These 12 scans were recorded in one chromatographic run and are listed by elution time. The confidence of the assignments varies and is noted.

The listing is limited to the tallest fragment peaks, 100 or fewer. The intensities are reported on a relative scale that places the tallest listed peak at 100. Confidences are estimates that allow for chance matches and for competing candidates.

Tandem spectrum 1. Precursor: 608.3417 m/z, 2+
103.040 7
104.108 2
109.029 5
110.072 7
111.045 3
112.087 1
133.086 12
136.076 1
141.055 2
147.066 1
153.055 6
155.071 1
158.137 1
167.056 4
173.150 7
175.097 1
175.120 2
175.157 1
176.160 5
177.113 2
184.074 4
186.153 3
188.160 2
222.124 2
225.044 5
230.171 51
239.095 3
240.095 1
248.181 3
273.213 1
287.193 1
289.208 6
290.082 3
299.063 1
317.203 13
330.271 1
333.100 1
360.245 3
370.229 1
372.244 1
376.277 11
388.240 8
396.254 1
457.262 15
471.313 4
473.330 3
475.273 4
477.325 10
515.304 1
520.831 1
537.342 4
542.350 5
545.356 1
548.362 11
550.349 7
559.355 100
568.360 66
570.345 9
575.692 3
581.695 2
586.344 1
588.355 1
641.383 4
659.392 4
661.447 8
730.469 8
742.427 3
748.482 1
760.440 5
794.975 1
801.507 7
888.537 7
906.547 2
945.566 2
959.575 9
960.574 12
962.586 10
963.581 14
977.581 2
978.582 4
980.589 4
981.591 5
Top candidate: (+229.16)-SAS(+79.97)LATK(+229.16)
Estimated probability: 99%
Other contenders: none
Annotated peaks: [(559.355, "parent-H3PO4^2+"), (230.171, "intact tag"), (457.262, "b3-H3PO4"), (317.203, "b1"), (376.277, "y1"), (548.362, "y3"), (477.325, "y2"), (570.345, "b4-H3PO4"), (661.447, "y4"), (388.240, "b2"), (730.469, "y5-H3PO4"), (801.507, "y6-H3PO4"), (289.208, "a1"), (641.383, "b5-H3PO4"), (360.245, "a2"), (742.427, "b6-H3PO4"), (370.229, "b2-H2O")]

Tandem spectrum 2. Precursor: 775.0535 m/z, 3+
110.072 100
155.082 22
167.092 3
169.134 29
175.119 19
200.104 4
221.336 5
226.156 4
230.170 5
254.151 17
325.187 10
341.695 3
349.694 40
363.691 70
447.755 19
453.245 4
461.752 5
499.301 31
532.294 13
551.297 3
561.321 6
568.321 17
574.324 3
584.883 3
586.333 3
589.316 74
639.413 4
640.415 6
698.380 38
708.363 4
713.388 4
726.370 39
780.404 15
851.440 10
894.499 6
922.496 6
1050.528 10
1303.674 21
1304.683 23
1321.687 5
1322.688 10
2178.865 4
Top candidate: (+229.16)-GSGTGHPVPGVAQAPDS(+79.97)PAGVR
Estimated probability: 90%
Other contenders: none
Annotated peaks: [(110.072, "immonium H"), (589.316, "b5"), (363.691, "b6^2+"), (726.370, "b6"), (698.380, "a6"), (499.301, "y5"), (1304.683, "y14-H3PO4 isotope"), (155.082, "int PG"), (1303.674, "y14-H3PO4"), (175.119, "y1"), (254.151, "int VPG"), (568.321, "y6-H3PO4"), (780.404, "y8-H3PO4"), (532.294, "b4"), (325.187, "int PGVA"), (1050.528, "y11-H3PO4"), (851.440, "y9-H3PO4"), (561.321, "a5"), (894.499, "a8"), (922.496, "b8"), (230.170, "intact tag"), (461.752, "b8^2+"), (453.245, "int PGVAQ"), (200.104, "int AQ"), (708.363, "b6-H2O")]

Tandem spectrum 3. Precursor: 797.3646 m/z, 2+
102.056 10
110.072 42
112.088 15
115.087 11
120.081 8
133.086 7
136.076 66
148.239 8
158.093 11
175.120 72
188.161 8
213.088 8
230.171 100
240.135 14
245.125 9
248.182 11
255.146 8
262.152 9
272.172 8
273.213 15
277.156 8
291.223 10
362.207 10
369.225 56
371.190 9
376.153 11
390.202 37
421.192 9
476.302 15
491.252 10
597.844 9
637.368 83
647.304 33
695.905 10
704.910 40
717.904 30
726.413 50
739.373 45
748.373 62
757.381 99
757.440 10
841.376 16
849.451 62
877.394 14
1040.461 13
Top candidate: (+229.16)-C(+57.02)TSS(+79.97)PDYLVSR
Estimated probability: 80%
Other contenders: (+229.16)-C(+57.02)TS(+79.97)SPDYLVSR (20%)
The peaks do not settle the modification site.
Annotated peaks for the leading candidate: [(230.171, "intact tag"), (637.368, "y5"), (175.120, "y1"), (136.076, "immonium Y"), (849.451, "y7"), (748.373, "parent-H3PO4^2+"), (390.202, "b1"), (647.304, "b4-H3PO4"), (112.088, "immonium R-NH3"), (376.153, "int PDY"), (158.093, "y1-NH3"), (491.252, "b2"), (362.207, "a1"), (245.125, "y2-NH3"), (262.152, "y2")]

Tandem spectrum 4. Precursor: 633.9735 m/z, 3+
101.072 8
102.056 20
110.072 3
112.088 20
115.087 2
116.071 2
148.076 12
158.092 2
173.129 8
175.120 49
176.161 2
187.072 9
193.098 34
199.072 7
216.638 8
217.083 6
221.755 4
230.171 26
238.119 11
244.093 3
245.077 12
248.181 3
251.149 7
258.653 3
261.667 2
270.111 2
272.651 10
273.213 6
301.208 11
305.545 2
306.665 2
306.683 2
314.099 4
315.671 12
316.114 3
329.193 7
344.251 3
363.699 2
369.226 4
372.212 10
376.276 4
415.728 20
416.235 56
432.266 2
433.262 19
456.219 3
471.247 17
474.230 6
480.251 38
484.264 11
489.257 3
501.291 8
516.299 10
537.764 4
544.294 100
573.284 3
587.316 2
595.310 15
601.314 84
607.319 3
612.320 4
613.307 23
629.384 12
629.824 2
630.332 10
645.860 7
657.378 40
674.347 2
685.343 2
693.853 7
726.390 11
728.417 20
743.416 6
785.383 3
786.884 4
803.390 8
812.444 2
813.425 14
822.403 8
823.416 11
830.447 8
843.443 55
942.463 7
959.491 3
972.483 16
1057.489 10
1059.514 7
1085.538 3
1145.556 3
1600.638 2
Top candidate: (+229.16)-ADQLADESLES(+79.97)TRR
Estimated probability: 95%
Other contenders: none
Annotated peaks: [(544.294, "b3"), (601.314, "parent-H3PO4^3+"), (416.235, "b2"), (843.443, "b6"), (175.120, "y1"), (657.378, "b4"), (480.251, "y8-H3PO4^2+"), (230.171, "intact tag"), (112.088, "immonium R-NH3"), (415.728, "y7-H3PO4^2+"), (102.056, "immonium E"), (728.417, "b5"), (972.483, "b7"), (245.077, "int DE"), (315.671, "y5-H3PO4^2+"), (629.384, "a4"), (301.208, "b1"), (630.332, "y5-H3PO4"), (372.212, "y6-H3PO4^2+"), (516.299, "a3"), (187.072, "int AD"), (216.638, "y3^2+"), (101.072, "immonium Q"), (830.447, "y7-H3PO4"), (501.291, "y4-H3PO4"), (251.149, "y4-H3PO4^2+"), (1059.514, "b8"), (693.853, "y12-H3PO4^2+"), (199.072, "int ES-H2O"), (743.416, "y6-H3PO4"), (273.213, "a1"), (217.083, "int ES"), (537.764, "y9-H3PO4^2+"), (573.284, "y10-H3PO4^2+"), (1145.556, "y10-H3PO4"), (244.093, "int DQ"), (316.114, "int ADE"), (959.491, "y8-H3PO4"), (629.824, "y11-H3PO4^2+"), (432.266, "y3"), (158.092, "y1-NH3")]

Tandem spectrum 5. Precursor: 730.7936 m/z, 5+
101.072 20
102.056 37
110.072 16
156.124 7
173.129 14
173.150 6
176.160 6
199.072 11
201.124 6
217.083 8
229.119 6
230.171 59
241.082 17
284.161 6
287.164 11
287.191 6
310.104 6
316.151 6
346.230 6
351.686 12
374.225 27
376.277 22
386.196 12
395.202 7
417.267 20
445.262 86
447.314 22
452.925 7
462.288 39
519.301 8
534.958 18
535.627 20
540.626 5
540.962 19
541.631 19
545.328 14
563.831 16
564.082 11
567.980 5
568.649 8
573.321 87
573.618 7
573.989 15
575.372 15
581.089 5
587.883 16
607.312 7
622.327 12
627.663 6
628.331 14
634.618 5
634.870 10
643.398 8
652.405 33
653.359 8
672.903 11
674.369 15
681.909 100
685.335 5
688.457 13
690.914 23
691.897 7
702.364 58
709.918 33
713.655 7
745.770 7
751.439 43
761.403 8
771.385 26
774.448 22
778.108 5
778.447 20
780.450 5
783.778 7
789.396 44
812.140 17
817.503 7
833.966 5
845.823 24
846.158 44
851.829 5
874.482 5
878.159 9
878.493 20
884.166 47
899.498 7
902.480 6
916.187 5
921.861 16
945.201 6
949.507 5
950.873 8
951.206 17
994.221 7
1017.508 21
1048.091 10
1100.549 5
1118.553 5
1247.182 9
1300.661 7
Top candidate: (+229.16)-GSAQESLDTIS(+79.97)PK(+229.16)NQHDEK(+229.16)ELQAK(+229.16)
Estimated probability: 95%
Other contenders: none
Annotated peaks: [(573.321, "b4"), (445.262, "b3"), (230.171, "intact tag"), (702.364, "b5"), (789.396, "b6"), (751.439, "y13^3+"), (102.056, "immonium E"), (709.918, "y8^2+"), (652.405, "y7^2+"), (374.225, "b2"), (771.385, "b6-H2O"), (447.314, "y2"), (376.277, "y1"), (1017.508, "b8"), (778.447, "y9^2+"), (417.267, "a3"), (101.072, "immonium Q"), (110.072, "immonium H"), (587.883, "y6^2+"), (575.372, "y3"), (674.369, "a5"), (173.129, "int SL-CO"), (545.328, "a4"), (688.457, "y4"), (199.072, "int ES-H2O"), (643.398, "y7-H2O^2+"), (217.083, "int ES"), (761.403, "a6"), (519.301, "y9^3+"), (817.503, "y5"), (1300.661, "b11-H3PO4"), (899.498, "y11^2+"), (229.119, "int LD"), (201.124, "int SL"), (902.480, "b7"), (346.230, "a2"), (316.151, "int SLD"), (287.191, "b1"), (874.482, "a7"), (1118.553, "b9"), (1100.549, "b9-H2O"), (949.507, "int PK(+229.16)NQHD"), (833.966, "y10-NH3^2+"), (685.335, "b5-NH3")]

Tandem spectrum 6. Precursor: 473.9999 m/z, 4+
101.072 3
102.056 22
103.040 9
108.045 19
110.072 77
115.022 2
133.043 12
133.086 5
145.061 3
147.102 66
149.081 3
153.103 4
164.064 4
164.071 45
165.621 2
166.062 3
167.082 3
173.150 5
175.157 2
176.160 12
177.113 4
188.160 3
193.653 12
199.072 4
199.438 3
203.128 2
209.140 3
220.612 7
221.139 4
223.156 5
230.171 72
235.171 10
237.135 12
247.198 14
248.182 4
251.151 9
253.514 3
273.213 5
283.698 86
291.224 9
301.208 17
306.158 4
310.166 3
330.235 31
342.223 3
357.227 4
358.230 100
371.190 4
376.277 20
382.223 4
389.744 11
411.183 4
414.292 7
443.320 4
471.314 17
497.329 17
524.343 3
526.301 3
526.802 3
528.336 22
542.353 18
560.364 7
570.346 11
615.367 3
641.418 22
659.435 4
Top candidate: (+229.16)-QLGSEC(+57.02)LHVS(+79.97)PK(+229.16)
Estimated probability: 98%
Other contenders: none
Annotated peaks: [(358.230, "b1"), (110.072, "immonium H"), (230.171, "intact tag"), (330.235, "a1"), (102.056, "immonium E"), (641.418, "y4-H3PO4"), (528.336, "b3"), (376.277, "y1"), (542.353, "y3-H3PO4"), (471.314, "b2"), (133.043, "immonium C(cam)"), (389.744, "y5-H3PO4^2+"), (443.320, "a2"), (411.183, "int C(+57.02)LH"), (615.367, "b4"), (101.072, "immonium Q"), (526.802, "y7-H3PO4^2+ isotope"), (526.301, "y7-H3PO4^2+")]

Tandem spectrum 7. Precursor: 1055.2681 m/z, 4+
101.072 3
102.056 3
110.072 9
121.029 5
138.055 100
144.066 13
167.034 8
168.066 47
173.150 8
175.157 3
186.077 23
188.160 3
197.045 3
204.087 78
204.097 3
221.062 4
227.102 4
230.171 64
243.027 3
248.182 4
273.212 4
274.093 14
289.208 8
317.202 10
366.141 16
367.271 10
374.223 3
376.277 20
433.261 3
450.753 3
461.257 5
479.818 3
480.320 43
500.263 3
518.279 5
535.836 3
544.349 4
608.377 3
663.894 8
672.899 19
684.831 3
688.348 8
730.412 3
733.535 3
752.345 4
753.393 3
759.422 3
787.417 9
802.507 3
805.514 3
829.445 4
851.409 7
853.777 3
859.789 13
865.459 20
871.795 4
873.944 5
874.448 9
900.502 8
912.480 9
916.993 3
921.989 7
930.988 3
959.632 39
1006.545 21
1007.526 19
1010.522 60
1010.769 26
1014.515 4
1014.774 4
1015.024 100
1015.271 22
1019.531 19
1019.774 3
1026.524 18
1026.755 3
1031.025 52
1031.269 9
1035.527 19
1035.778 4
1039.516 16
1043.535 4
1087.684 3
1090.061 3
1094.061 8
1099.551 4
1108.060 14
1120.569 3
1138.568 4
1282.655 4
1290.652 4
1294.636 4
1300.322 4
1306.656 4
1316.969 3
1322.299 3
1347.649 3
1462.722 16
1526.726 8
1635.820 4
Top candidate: (+229.16)-SGSGM(+15.99)SVISSSSVDQRLPEEPSS(+79.97)EDEQQPEK(+229.16)K(+229.16)
Estimated probability: 70%
Other contenders: (+229.16)-SGSGM(+15.99)SVISSSSVDQRLPEEPS(+79.97)SEDEQQPEK(+229.16)K(+229.16) (15%); (+229.16)-SGSGM(+15.99)SVISSSS(+79.97)VDQRLPEEPSSEDEQQPEK(+229.16)K(+229.16) (5%); (+229.16)-SGSGM(+15.99)SVISSS(+79.97)SVDQRLPEEPSSEDEQQPEK(+229.16)K(+229.16) (5%)
The peaks do not settle the modification site.
Annotated peaks for the leading candidate: [(230.171, "intact tag"), (480.320, "y4^2+"), (959.632, "y4"), (376.277, "y1"), (672.899, "y7^2+"), (1462.722, "b14-CH4SO"), (317.202, "b1"), (367.271, "y2^2+"), (787.417, "b7-CH4SO"), (900.502, "b8-CH4SO"), (1526.726, "b14"), (663.894, "y7-H2O^2+"), (688.348, "b6-CH4SO"), (289.208, "a1"), (851.409, "b7"), (518.279, "b4"), (461.257, "b3"), (1138.568, "b10"), (829.445, "y10-H3PO4^2+"), (752.345, "b6"), (544.349, "y5^2+"), (535.836, "y5-NH3^2+"), (1087.684, "y5"), (102.056, "immonium E"), (374.223, "b2"), (101.072, "immonium Q"), (733.535, "y2"), (500.263, "b4-H2O"), (730.412, "y8^2+"), (433.261, "a3"), (608.377, "y6^2+")]

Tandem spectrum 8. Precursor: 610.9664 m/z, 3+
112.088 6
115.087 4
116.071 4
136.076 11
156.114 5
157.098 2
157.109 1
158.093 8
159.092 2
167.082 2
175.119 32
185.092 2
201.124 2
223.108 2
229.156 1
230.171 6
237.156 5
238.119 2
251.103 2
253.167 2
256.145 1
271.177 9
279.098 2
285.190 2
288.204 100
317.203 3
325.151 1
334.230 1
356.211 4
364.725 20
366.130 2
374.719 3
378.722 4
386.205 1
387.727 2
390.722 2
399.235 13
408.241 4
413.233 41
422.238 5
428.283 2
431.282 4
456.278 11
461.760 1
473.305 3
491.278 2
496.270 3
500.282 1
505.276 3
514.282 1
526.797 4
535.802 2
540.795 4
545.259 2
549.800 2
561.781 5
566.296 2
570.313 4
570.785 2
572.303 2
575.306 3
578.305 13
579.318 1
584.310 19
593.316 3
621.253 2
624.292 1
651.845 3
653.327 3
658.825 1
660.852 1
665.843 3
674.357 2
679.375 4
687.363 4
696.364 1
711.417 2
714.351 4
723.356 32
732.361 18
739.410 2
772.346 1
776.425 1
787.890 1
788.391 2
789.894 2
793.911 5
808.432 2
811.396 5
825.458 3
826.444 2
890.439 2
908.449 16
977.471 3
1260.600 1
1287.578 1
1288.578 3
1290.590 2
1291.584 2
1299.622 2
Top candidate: (+229.16)-SRPWS(+79.97)PSASYDLR
Estimated probability: 99%
Other contenders: none
Annotated peaks: [(288.204, "y2"), (413.233, "b5-H3PO4^2+"), (723.356, "b11-H3PO4^2+"), (175.119, "y1"), (584.310, "b9-H3PO4^2+"), (908.449, "y8"), (578.305, "parent-H3PO4^3+"), (136.076, "immonium Y"), (456.278, "b2-NH3"), (271.177, "y2-NH3"), (158.093, "y1-NH3"), (230.171, "intact tag"), (112.088, "immonium R-NH3"), (811.396, "y7"), (237.156, "b2^2+"), (540.795, "b8-H3PO4^2+"), (378.722, "b4^2+"), (653.327, "y5"), (473.305, "b2"), (317.203, "b1"), (977.471, "y9-H3PO4"), (505.276, "b7-H3PO4^2+"), (665.843, "b10-H3PO4^2+"), (825.458, "b5-H3PO4"), (366.130, "int SYD"), (159.092, "immonium W"), (223.108, "int SY-CO"), (167.082, "int PS-H2O"), (739.410, "b4-NH3"), (545.259, "b7-H2O^2+"), (890.439, "y8-H2O"), (279.098, "int YD"), (621.253, "int PSASYD"), (251.103, "int SY"), (185.092, "int PS"), (566.296, "y4"), (157.098, "int PS-CO"), (624.292, "b9-H2O^2+"), (386.205, "y3-NH3"), (461.760, "b6-H3PO4^2+"), (1260.600, "y11-H3PO4"), (772.346, "b11^2+"), (157.109, "y1-H2O")]

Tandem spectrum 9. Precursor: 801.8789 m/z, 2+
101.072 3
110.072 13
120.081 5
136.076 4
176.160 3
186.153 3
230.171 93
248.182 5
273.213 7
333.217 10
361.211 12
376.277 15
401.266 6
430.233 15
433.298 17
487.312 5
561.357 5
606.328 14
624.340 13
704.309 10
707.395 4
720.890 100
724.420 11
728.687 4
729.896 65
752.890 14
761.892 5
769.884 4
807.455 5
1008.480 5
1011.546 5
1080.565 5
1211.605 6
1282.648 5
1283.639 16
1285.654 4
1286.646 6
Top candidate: (+229.16)-MS(+79.97)GFM(+15.99)YQGK(+229.16)
Estimated probability: 99%
Other contenders: none
Annotated peaks: [(230.171, "intact tag"), (433.298, "y2"), (430.233, "b2-H3PO4"), (376.277, "y1"), (752.890, "parent-H3PO4^2+"), (361.211, "b1"), (724.420, "y4"), (333.217, "a1"), (807.455, "y5-CH4SO"), (1011.546, "y7-CH4SO"), (120.081, "immonium F"), (561.357, "y3"), (769.884, "parent-CH4SO^2+"), (136.076, "immonium Y"), (707.395, "y4-NH3"), (101.072, "immonium Q")]

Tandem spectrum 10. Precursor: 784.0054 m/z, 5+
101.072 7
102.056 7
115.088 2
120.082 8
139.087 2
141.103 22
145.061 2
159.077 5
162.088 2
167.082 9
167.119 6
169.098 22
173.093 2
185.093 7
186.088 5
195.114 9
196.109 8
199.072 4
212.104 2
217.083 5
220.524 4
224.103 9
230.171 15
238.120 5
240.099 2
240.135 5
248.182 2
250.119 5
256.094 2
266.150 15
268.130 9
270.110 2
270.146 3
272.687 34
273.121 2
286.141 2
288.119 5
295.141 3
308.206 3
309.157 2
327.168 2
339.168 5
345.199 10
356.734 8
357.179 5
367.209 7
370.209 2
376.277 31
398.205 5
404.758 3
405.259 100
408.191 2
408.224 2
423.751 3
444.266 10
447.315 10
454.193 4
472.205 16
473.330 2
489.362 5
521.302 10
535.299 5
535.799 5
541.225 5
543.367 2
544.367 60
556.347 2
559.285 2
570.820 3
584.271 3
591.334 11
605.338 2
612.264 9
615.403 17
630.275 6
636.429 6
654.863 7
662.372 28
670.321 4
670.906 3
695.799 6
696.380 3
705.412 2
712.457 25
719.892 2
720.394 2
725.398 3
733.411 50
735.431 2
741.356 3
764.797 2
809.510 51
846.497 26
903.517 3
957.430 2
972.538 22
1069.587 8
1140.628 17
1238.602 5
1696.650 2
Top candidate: (+229.16)-DVFAALGS(+79.97)PAPATGASGQASELAPSTADSAVPPAPAK(+229.16)
Estimated probability: 90%
Other contenders: none
Annotated peaks: [(405.259, "y6^2+"), (544.367, "y3"), (809.510, "y6"), (733.411, "b5"), (272.687, "y3^2+"), (376.277, "y1"), (662.372, "b4"), (846.497, "b6"), (712.457, "y5"), (972.538, "b8-H3PO4"), (169.098, "int PA"), (141.103, "int PA-CO"), (615.403, "y4"), (1140.628, "b10-H3PO4"), (472.205, "int PSTAD"), (230.171, "intact tag"), (266.150, "int PAP"), (591.334, "b3"), (447.315, "y2"), (444.266, "b2"), (345.199, "b1"), (195.114, "int PP"), (167.082, "int PS-H2O"), (268.130, "int PST-H2O"), (356.734, "y5^2+"), (120.082, "immonium F"), (1069.587, "b9-H3PO4"), (185.093, "int PS"), (102.056, "immonium E"), (101.072, "immonium Q"), (167.119, "int PP-CO"), (398.205, "int PATGA"), (217.083, "int SE"), (1238.602, "b10"), (186.088, "int GQ"), (288.119, "int ASE"), (240.135, "int APA"), (357.179, "int APST"), (159.077, "int TG"), (199.072, "int SE-H2O"), (308.206, "y4^2+"), (903.517, "b7"), (270.146, "int PAT"), (273.121, "int SGQ"), (270.110, "int ASE-H2O"), (286.141, "int PST"), (173.093, "int AT"), (327.168, "int PATG"), (145.061, "int SG"), (705.412, "a5")]

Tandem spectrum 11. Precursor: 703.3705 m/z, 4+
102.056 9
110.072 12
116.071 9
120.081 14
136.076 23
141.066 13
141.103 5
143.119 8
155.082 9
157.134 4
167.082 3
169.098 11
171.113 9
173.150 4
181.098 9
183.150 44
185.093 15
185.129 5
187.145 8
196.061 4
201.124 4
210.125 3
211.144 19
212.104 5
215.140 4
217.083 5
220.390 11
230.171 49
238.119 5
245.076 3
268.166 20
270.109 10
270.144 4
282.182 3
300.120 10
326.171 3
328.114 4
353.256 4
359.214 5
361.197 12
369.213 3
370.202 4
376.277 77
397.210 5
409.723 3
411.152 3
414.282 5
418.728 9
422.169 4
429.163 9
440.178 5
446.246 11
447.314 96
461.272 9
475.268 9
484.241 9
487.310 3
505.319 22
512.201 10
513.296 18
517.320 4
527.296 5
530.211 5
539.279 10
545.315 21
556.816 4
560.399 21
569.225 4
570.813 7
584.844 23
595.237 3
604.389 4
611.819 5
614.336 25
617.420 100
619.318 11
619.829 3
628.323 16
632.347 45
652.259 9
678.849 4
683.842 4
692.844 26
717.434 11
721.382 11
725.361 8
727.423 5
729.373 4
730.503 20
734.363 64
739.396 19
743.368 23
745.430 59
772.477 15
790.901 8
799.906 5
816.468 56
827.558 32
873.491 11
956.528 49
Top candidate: (+229.16)-ESVSLAGT(+79.97)PSDETLATDPLGLAK(+229.16)
Estimated probability: 90%
Other contenders: (+229.16)-ESVSLAGTPS(+79.97)DETLATDPLGLAK(+229.16) (5%)
The peaks do not settle the modification site.
Annotated peaks for the leading candidate: [(617.420, "y4"), (447.314, "y2"), (376.277, "y1"), (745.430, "b5"), (816.468, "b6"), (230.171, "intact tag"), (956.528, "b8-H3PO4"), (632.347, "b4"), (183.150, "int PL-CO"), (827.558, "y6"), (614.336, "b4-H2O"), (560.399, "y3"), (545.315, "b3"), (268.166, "int PLG"), (730.503, "y5"), (211.144, "int PL"), (185.093, "int PS"), (717.434, "a5"), (873.491, "b7"), (446.246, "b2"), (300.120, "int PSD"), (102.056, "immonium E"), (429.163, "int PSDE"), (171.113, "int LG"), (143.119, "int LG-CO"), (187.145, "int TL-CO"), (727.423, "b5-H2O"), (414.282, "y6^2+"), (530.211, "int PSDET"), (185.129, "int LA"), (359.214, "b1"), (217.083, "int TD"), (201.124, "int SL"), (215.140, "int TL"), (157.134, "int LA-CO"), (517.320, "a3"), (245.076, "int DE"), (326.171, "int DPL"), (167.082, "int PS-H2O")]

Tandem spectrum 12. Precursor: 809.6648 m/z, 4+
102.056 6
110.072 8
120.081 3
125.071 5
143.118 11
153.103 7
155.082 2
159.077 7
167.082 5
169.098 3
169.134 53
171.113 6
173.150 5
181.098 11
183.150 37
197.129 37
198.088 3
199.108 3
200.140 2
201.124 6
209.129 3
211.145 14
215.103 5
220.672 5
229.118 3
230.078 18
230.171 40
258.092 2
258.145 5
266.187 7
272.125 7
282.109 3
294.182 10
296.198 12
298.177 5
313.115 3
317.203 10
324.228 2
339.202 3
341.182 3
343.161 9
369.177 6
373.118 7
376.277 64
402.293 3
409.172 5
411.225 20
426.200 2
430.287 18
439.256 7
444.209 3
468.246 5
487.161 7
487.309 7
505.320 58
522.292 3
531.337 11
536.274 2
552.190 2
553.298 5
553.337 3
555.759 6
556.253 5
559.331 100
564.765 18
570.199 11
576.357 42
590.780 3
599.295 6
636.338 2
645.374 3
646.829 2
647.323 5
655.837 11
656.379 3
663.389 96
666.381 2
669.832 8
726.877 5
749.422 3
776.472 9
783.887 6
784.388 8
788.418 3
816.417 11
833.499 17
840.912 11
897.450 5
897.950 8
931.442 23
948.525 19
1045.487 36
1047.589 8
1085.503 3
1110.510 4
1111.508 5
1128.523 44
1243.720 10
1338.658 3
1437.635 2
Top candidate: (+229.16)-SLEPC(+57.02)DNT(+79.97)PIIDNITPVVDGISAEK(+229.16)
Estimated probability: 99%
Other contenders: none
Annotated peaks: [(559.331, "b3"), (663.389, "y4"), (376.277, "y1"), (505.320, "y2"), (169.134, "int PV-CO"), (1128.523, "b8-H3PO4"), (576.357, "y3"), (230.171, "intact tag"), (197.129, "int PV"), (183.150, "int PI-CO"), (1045.487, "b7"), (931.442, "b6"), (411.225, "int PVVD"), (948.525, "y7"), (430.287, "b2"), (230.078, "int DN"), (833.499, "y6"), (211.145, "int PI"), (296.198, "int PVV"), (181.098, "int TP-H2O"), (531.337, "a3"), (143.118, "int GI-CO"), (816.417, "b5"), (1243.720, "y10"), (317.203, "b1"), (776.472, "y5"), (343.161, "int IDN"), (1047.589, "y8"), (272.125, "int VDG"), (487.161, "int PC(+57.02)DN"), (439.256, "int PIID"), (373.118, "int PC(+57.02)D"), (487.309, "y2-H2O"), (159.077, "int SA"), (171.113, "int GI"), (102.056, "immonium E"), (201.124, "int IS"), (468.246, "int PVVDG"), (553.298, "int PIIDN"), (298.177, "int TPV"), (258.145, "int GIS"), (215.103, "int VD"), (444.209, "int DNIT"), (402.293, "a2"), (656.379, "b4"), (199.108, "int TP"), (788.418, "a5"), (229.118, "int ID"), (1338.658, "b10-H3PO4"), (645.374, "y4-H2O"), (666.381, "int PIIDNI"), (324.228, "int PII"), (258.092, "int PC(+57.02)")]

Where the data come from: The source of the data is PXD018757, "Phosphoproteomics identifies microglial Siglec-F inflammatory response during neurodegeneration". Sample source (organism): Mus musculus. Experimental condition: method: TMT labelled, phosphopeptide enrichment, LC-MS/MS. The enzyme used for digestion was trypsin. How were the ions fragmented? By HCD.